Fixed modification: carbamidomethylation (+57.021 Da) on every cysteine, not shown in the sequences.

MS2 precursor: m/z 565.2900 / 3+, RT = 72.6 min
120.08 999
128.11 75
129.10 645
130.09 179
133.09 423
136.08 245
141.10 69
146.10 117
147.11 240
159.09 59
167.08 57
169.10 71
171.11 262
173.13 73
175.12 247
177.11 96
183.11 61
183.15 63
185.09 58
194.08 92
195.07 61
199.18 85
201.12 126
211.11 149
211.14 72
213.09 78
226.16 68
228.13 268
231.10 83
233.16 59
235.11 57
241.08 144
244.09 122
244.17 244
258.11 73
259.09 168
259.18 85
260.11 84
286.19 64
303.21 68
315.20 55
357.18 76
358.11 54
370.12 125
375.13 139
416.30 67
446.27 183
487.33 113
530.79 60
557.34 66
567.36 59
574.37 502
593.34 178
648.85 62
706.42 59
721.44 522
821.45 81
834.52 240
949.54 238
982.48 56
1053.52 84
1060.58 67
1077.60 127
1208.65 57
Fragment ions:
m/z 120.08: F immonium
m/z 129.10: y1-H2O
m/z 130.09: y1-NH3
m/z 147.11: y1
m/z 211.11: b2-NH3
m/z 228.13: b2
m/z 231.10: internal-EE-CO
m/z 235.11: internal-FS
m/z 241.08: internal-EE-H2O
m/z 244.09: internal-QD
m/z 258.11: internal-QE
m/z 259.09: internal-EE
m/z 260.11: internal-MQ
m/z 286.19: y2-NH3
m/z 303.21: y2
m/z 357.18: b3
m/z 375.13: internal-MQD
m/z 416.30: y3
m/z 487.33: y4
m/z 530.79: y9-NH3++
m/z 557.34: y5-NH3
m/z 574.37: y5
m/z 721.44: y6
m/z 834.52: y7
m/z 949.54: y8
m/z 1060.58: y9-NH3
m/z 1077.60: y9
m/z 1208.65: y10
Proposed peptide: VQEEMQDLFSALRK - firm, 99%
Formula: C73H120N20O24S; Mass error: -1.4 ppm; Explained intensity: 59%; Backbone bonds with an ion: 12 of 13; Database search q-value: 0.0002; Observed mass: 1692.848 Da; Order not fixed by the main ion series: V1-Q2

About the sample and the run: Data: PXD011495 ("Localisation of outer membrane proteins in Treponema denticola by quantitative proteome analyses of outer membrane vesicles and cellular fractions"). The sample is from Treponema denticola ATCC 35405. Sample conditions: strain: ATCC 35405. The proteins were cleaved with trypsin. What were the spectra measured on? Q Exactive.